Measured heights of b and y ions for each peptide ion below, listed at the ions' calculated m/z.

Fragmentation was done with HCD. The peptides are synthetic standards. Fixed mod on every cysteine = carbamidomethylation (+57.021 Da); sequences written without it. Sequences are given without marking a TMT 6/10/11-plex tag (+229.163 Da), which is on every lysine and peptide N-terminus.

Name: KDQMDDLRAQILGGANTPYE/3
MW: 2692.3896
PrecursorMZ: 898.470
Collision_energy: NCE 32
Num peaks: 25
148.060 8 y1
294.218 2 b1 2+
311.124 50 y2
351.731 35 b2 2+
408.177 100 y3
415.760 2 b3 2+
481.281 3 b4 2+
509.224 13 y4
538.794 17 b5 2+
587.428 10 b1
596.308 26 b6 2+
652.850 3 b7 2+
702.455 25 b2
730.900 5 b8 2+
766.419 4 b9 2+
830.448 17 b10 2+
943.532 18 b12 2+
972.043 10 b13 2+
1000.554 18 b14 2+
1036.072 32 b15 2+
1076.581 12 b5
1093.094 73 b16 2+
1143.617 44 b17 2+
1191.608 30 b6
1502.796 2 y14

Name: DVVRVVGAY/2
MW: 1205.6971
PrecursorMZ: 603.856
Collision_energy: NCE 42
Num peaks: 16
182.081 64 y1
253.118 17 y2
310.140 5 y3
345.197 56 b1
350.221 66 b4 2+
399.755 7 b5 2+
409.208 3 y4
444.266 100 b2
449.290 7 b6 2+
477.800 17 b7 2+
513.319 7 b8 2+
543.334 56 b3
664.378 10 y6
763.446 12 y7
862.515 80 y8
954.593 2 b7

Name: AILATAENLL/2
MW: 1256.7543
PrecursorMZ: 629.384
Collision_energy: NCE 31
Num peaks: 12
132.102 3 y1
245.186 28 y2
301.207 5 b1
359.229 4 y3
414.291 20 b2
527.375 35 b3
598.413 81 b4
699.460 100 b5
770.497 85 b6
899.540 91 b7
1013.583 93 b8
1126.667 3 b9

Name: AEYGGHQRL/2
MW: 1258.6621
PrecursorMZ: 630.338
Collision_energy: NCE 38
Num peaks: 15
288.203 22 y2
301.207 68 b1
422.711 58 b6 2+
430.250 100 b2
486.740 76 b7 2+
564.791 79 b8 2+
593.313 28 b3
610.342 15 y5
650.335 32 b4
667.363 42 y6
707.356 93 b5
830.427 94 y7
844.415 73 b6
959.469 45 y8
972.474 27 b7

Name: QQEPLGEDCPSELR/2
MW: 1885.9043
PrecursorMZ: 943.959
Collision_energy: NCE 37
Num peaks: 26
175.119 33 y1
288.203 37 y2
358.229 52 b1
417.246 3 y3
486.287 43 b2
504.278 6 y4
601.330 18 y5
615.330 62 b3
701.319 2 y12 2+
712.383 7 b4
761.361 100 y6
825.467 16 b5
876.388 12 y7
882.488 6 b6
1005.431 2 y8
1011.531 8 b7
1062.452 12 y9
1126.558 27 b8
1175.536 5 y10
1272.589 46 y11
1286.588 7 b9
1383.641 4 b10
1401.631 7 y12
1470.673 1 b11
1529.690 5 y13
1599.716 2 b12

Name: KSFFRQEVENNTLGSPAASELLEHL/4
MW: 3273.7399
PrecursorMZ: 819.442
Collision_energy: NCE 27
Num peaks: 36
132.102 4 y1
269.161 9 y2
398.203 5 y3
511.287 5 y4
540.290 74 y10 2+
583.806 12 y11 2+
613.337 14 b11 3+
624.372 4 y5
647.019 81 b12 3+
684.714 49 b13 3+
703.721 63 b14 3+
732.732 100 b15 3+
740.937 3 b8 2+
753.414 5 y6
765.083 3 b16 3+
788.762 12 b17 3+
805.459 6 b9 2+
812.441 9 b18 3+
840.446 13 y7
841.452 7 b19 3+
884.466 8 b20 3+
911.483 13 y8
919.502 8 b11 2+
922.161 5 b21 3+
959.855 2 b22 3+
970.026 28 b12 2+
982.520 8 y9
1002.869 3 b23 3+
1026.568 13 b13 2+
1048.556 8 b24 3+
1055.078 18 b14 2+
1079.573 53 y10
1098.594 40 b15 2+
1166.605 7 y11
1223.627 34 y12
1336.711 7 y13

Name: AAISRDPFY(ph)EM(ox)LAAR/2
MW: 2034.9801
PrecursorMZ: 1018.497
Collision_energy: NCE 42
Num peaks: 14
175.119 100 y1
246.156 25 y2
301.207 60 b1
317.193 33 y3
372.244 85 b2
430.277 23 y4
485.328 50 b3
544.309 7 b8 2+
572.361 19 b4
665.823 10 b9 2+
728.462 29 b5
730.345 24 b10 2+
843.489 89 b6
1330.639 4 b9

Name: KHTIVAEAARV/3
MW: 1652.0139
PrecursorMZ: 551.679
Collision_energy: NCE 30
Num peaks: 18
118.086 8 y1
294.218 32 b1 2+
362.747 61 b2 2+
413.271 100 b3 2+
416.262 45 y4
469.813 94 b4 2+
533.804 20 y10 2+
554.866 39 b6 2+
587.428 18 b1
616.341 45 y6
619.387 86 b7 2+
654.906 37 b8 2+
690.424 32 b9 2+
715.410 60 y7
724.487 7 b2
828.494 39 y8
929.541 21 y9
1066.600 10 y10

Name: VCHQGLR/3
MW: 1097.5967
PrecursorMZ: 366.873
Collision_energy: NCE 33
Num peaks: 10
175.119 53 y1
305.675 9 y5 2+
313.668 14 b3 2+
329.239 52 b1
345.224 93 y3
377.697 16 b4 2+
473.283 95 y4
489.269 100 b2
610.342 10 y5
626.328 22 b3

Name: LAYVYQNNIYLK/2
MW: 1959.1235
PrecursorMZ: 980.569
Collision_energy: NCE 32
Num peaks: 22
343.254 59 b1
376.276 86 y1
414.291 76 b2
489.360 50 y2
577.355 100 b3
652.423 73 y3
676.423 98 b4
765.507 18 y4
839.486 43 b5
879.550 25 y5
967.545 32 b6
993.593 34 y6
1081.588 15 b7
1121.652 30 y7
1195.631 30 b8
1284.715 63 y8
1308.715 29 b9
1383.783 27 y9
1471.778 19 b10
1546.847 22 y10
1584.862 13 b11
1617.884 23 y11

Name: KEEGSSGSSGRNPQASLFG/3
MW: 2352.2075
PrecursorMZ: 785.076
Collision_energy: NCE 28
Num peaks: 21
223.108 100 y2
336.192 12 y3
358.739 21 b2 2+
423.260 25 b3 2+
451.771 8 b4 2+
494.261 4 y5
495.287 12 b5 2+
538.803 17 b6 2+
567.314 8 b7 2+
610.830 12 b8 2+
654.346 8 b9 2+
682.857 4 b10 2+
719.372 17 y7
760.907 21 b11 2+
817.929 42 b12 2+
930.484 21 b14 2+
966.003 29 b15 2+
1009.519 50 b16 2+
1046.538 4 y10
1066.061 79 b17 2+
1508.709 4 y16

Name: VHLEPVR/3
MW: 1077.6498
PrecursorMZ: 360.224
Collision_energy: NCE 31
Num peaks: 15
175.119 31 y1
186.124 8 y3 2+
233.652 29 b2 2+
274.187 6 y2
290.194 5 b3 2+
329.239 58 b1
354.716 6 b4 2+
371.240 81 y3
375.716 3 y6 2+
403.242 2 b5 2+
466.298 100 b2
500.283 23 y4
579.382 4 b3
613.367 11 y5
708.424 2 b4

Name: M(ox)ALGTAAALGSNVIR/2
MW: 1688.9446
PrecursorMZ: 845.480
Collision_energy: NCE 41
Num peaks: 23
175.119 100 y1
288.203 13 y2
377.206 24 b1
387.271 11 y3
448.243 12 b2
501.314 13 y4
561.327 4 b3
588.346 9 y5
618.348 2 b4
645.368 16 y6
657.380 8 y14 2+
719.396 8 b5
758.452 14 y7
790.433 9 b6
829.489 14 y8
861.470 11 b7
900.526 20 y9
932.507 13 b8
971.563 40 y10
1072.611 12 y11
1129.632 51 y12
1242.716 29 y13
1313.754 36 y14